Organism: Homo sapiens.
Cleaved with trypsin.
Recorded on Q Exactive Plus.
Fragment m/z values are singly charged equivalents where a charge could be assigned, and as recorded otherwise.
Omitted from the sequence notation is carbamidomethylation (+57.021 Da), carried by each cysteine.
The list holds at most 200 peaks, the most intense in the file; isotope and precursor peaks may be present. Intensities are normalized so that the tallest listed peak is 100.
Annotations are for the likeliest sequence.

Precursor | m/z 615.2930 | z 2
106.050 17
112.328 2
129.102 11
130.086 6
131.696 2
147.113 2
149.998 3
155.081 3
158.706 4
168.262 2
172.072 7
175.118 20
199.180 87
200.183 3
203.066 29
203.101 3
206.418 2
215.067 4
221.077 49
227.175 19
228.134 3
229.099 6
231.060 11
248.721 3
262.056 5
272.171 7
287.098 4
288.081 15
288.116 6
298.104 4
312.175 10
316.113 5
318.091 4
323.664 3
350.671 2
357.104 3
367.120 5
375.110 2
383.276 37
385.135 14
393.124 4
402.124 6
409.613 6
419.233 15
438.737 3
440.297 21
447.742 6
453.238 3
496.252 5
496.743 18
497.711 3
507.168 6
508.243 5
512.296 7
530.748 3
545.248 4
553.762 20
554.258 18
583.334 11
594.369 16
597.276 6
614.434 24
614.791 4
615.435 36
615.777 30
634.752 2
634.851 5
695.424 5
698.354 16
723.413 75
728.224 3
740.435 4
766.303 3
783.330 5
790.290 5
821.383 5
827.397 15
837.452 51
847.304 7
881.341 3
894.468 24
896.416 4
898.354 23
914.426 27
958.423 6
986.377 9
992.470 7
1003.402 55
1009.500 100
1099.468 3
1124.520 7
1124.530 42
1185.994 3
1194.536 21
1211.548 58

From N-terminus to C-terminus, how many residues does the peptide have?
Number of residues: 12.

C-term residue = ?
Residue: serine (S).

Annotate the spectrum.
106.050 -> y1, 155.081 -> internal GP, 172.072 -> internal NG, 199.180 -> a2, 200.183 -> a2 13C, 203.066 -> y2-H2O, 221.077 -> y2, 227.175 -> b2, 231.060 -> internal DD, 287.098 -> internal NGD, 288.081 -> internal GDD, 318.091 -> y3-H2O, 375.110 -> y4-H2O, 383.276 -> b3, 393.124 -> y4, 402.124 -> internal NGDD, 419.233 -> b8(2+), 438.737 -> b9-H2O(2+), 440.297 -> b4, 447.742 -> b9(2+), 496.252 -> b10-H2O(2+), 496.743 -> b10-NH3(2+), 507.168 -> y5, 553.762 -> b11-H2O(2+), 594.369 -> b6, 723.413 -> b7, 790.290 -> y8, 837.452 -> b8, 847.304 -> y9, 894.468 -> b9, 986.377 -> y10-NH3, 992.470 -> b10-NH3, 1003.402 -> y10, 1009.500 -> b10, 1099.468 -> y11-NH3, 1124.530 -> b11

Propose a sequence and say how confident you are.
- LIRGPGENGDDS	99%